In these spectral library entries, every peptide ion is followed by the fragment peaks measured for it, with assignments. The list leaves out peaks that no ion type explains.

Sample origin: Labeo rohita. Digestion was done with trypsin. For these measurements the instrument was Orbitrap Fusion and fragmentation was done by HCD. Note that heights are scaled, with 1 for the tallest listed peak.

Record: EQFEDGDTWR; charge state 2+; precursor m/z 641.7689
[102.054]=0.24 [a1]
[120.080]=1.00 [imm F]
[175.118]=0.34 [y1]
[240.096]=0.53 [b2-H2O]
[241.079]=0.15 [b2-NH3]
[258.107]=0.22 [b2]
[387.166]=0.12 [b3-H2O]
[462.242]=0.30 [y3]
[634.292]=0.43 [y5]
[749.316]=0.80 [y6]
[860.346]=0.14 [y7-H2O]
[878.357]=0.55 [y7]
[1025.421]=0.77 [y8]
ID confidence: firm, 99%